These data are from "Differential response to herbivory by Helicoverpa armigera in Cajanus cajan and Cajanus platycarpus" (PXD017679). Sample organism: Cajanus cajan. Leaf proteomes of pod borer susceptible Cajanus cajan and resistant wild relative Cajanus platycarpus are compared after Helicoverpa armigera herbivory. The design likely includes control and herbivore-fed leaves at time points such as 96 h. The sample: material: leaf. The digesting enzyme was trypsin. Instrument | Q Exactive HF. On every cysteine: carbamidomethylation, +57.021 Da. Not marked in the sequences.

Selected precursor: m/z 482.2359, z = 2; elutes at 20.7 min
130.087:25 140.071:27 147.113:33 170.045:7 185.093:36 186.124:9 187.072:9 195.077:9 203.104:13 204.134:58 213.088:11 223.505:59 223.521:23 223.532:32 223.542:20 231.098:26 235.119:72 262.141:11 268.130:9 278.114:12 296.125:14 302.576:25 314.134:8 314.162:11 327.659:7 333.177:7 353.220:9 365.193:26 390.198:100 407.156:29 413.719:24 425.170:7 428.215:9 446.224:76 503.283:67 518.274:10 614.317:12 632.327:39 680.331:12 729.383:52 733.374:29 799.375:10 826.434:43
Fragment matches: 130.09: y1-NH3 | 147.11: y1 | 186.12: y2-H2O | 203.10: a2 | 204.13: y2 | 213.09: b2-H2O | 231.10: b2 | 314.13: b3-H2O | 333.18: y3 | 390.20: y4 | 503.28: y5 | 614.32: y6-H2O | 632.33: y6 | 733.37: y7
Assignment: ETTEIGEGK
ID confidence: very strong
Modified residues: none; Theoretical neutral mass: 962.4557 Da; Precursor mass error: +1.7 ppm; Matched intensity: 39%; Backbone bonds with an ion: 7 of 8; Source protein: Sedoheptulose-1,7-bisphosphatase, chloroplastic (KK1_020103, A0A151U993); Location: 244-252; Protein's organism: Cajanus cajan; Order not fixed by the main ion series: E1-T2